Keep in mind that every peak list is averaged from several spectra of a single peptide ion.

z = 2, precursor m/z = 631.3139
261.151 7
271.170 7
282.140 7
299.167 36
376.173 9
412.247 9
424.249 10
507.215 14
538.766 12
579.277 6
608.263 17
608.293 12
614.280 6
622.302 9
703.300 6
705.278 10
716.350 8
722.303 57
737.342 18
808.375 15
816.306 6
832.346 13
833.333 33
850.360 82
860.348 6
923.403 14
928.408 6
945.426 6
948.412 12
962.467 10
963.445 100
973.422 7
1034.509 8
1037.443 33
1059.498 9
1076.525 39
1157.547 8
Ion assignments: 261.151 y2 +NK, 376.173 y3 +D, 507.215 y4 +M, 608.263 y5 +T, 722.303 y6 +N, 850.360 y7 +Q, 963.445 y8 +L, 1076.525 y9 +L, 538.766 y9(2+), 299.167 b3 +NAL, 412.247 b4 +L, 705.278 y6-NH3, 832.346 y7-H2O, 833.333 y7-NH3, 945.426 y8-H2O, 1059.498 y9-NH3, 282.140 b3-NH3, 271.170 a3, 622.302 p-H2O(2+)
Peptide: NALLQNTMDNK
Probability correct: 0.99
Calculated monoisotopic mass: 1260.6132 Da; Matched intensity: 72%; Cleavages seen: 8 of 10; Stretches of unproven order: N1-A2, N10-K11

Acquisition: Sample: Zea mays. Fragmentation technique: CID.